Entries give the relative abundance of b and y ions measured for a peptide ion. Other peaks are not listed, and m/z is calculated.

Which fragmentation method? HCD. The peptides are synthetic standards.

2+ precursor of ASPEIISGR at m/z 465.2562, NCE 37
159.076 72 b2
175.119 94 y1
216.632 3 y4++
232.140 51 y2
319.172 258 y3
385.172 10 b4
386.222 151 y7++
432.257 611 y4
545.341 999 y5
674.383 775 y6
755.393 6 b8
771.436 284 y7
858.468 11 y8

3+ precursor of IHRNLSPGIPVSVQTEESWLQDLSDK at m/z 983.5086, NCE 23
147.113 115 y1
349.172 119 y3
438.246 112 b8++
494.788 476 b9++
543.314 159 b10++
577.283 159 y5
592.849 190 b11++
636.365 69 b12++
685.899 78 b13++
705.341 178 y6
721.410 170 b6
749.928 299 b14++
789.868 77 y13++
800.452 102 b15++
818.425 155 y7
929.495 248 b17++
980.979 509 y17++
988.569 999 b9
1004.505 157 y8
1066.031 104 y19++
1066.050 104 b19++
1091.537 204 y9
1114.558 86 y20++
1220.579 214 y10
1349.622 147 y11
1450.670 295 y12
1578.728 160 y13

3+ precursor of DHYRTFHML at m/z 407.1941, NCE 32
132.102 708 y1
253.093 867 b2
263.142 258 y2
286.632 53 b4++
337.156 194 b5++
400.201 52 y3
410.690 168 b6++
416.156 95 b3
479.220 214 b7++
484.245 87 y7++
572.258 77 b4
673.305 248 b5
820.374 999 b6

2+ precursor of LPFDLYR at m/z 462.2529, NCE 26
175.119 30 y1
211.144 87 b2
357.184 23 y5++
405.711 999 y6++
451.266 60 y3
566.293 114 y4
713.362 245 y5
810.414 188 y6

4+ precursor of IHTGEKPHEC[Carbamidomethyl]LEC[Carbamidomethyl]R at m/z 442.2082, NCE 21
168.078 8 y2++
175.119 24 y1
232.600 11 y3++
251.150 183 b2
269.635 10 b5++
289.142 29 y4++
300.828 17 b8+++
333.682 19 b6++
335.150 417 y2
343.842 82 b9+++
352.198 28 b3
367.492 9 y8+++
369.157 32 y5++
397.185 207 b10+++
409.219 10 b4
410.190 24 y9+++
433.678 87 y6++
434.880 59 b11+++
450.738 161 b8++
464.192 516 y3
472.212 35 y11+++
477.894 129 b12+++
502.208 18 y7++
505.894 364 y12+++
515.259 27 b9++
531.238 11 b13+++
538.262 77 b5
550.734 303 y8++
551.580 999 y13+++
577.276 131 y4
595.275 327 b10++
614.782 16 y9++
651.817 104 b11++
666.357 6 b6
679.303 6 y10++
707.814 22 y11++
716.338 13 b12++
737.307 41 y5
758.338 27 y12++
866.349 18 y6

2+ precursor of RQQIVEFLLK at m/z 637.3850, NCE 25
147.113 744 y1
260.197 817 y2
285.167 13 b2
313.193 24 b5++
373.281 164 y3
377.714 110 b6++
413.226 25 b3
451.248 456 b7++
507.790 406 b8++
520.349 409 y4
526.310 63 b4
564.332 89 b9++
625.378 170 b5
649.392 110 y5
748.460 41 y6
754.421 700 b6
861.544 13 y7
901.489 627 b7
989.603 16 y8
1014.573 999 b8
1117.662 59 y9
1127.657 874 b9

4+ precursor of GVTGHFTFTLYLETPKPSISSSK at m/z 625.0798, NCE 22
147.113 36 y1
157.097 104 b2
258.145 26 b3
424.208 29 b8++
474.732 63 b9++
479.593 144 y13+++
516.290 104 y10++
517.287 99 y14+++
531.274 92 b10++
550.970 67 y15+++
580.812 236 y11++
608.325 27 y6
612.806 79 b11++
637.354 444 y12++
700.341 32 b7
705.378 32 y7
718.885 999 y13++
747.391 89 y20+++
775.427 422 y14++
781.074 628 y21+++
825.951 118 y15++
847.410 85 b8
899.485 47 y16++
948.457 123 b9
1023.543 33 y18++
1061.542 94 b10
1224.605 27 b11

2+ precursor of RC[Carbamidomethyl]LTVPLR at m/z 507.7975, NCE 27
175.119 999 y1
288.203 20 y2
317.139 34 b2
364.200 78 b6++
385.256 79 y3
420.742 26 b7++
429.747 20 y7++
484.324 27 y4
531.271 44 b4
630.339 679 b5
698.456 107 y6
840.476 623 b7
858.487 290 y7

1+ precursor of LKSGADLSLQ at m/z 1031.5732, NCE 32
147.076 297 y1
242.186 258 b2
260.160 300 y2
329.218 138 b3
347.193 145 y3
457.277 238 b5
572.304 999 b6
685.388 799 b7
772.420 699 b8
790.394 207 y8
885.504 880 b9
918.489 149 y9

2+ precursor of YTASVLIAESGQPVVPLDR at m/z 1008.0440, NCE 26
175.119 38 y1
265.118 7 b2
290.146 17 y2
336.155 5 b3
423.187 20 b4
500.283 999 y4
522.256 39 b5
599.351 136 y5
635.340 92 b6
698.420 5 y6
748.424 72 b7
795.472 534 y7
819.461 50 b8
923.531 59 y8
948.504 48 b9
980.552 175 y9
1035.536 49 b10
1067.584 184 y10
1092.557 13 b11
1196.627 174 y11
1220.616 126 b12
1267.664 285 y12
1380.748 126 y13
1416.737 17 b14
1493.832 70 y14
1515.805 40 b15
1592.901 6 y15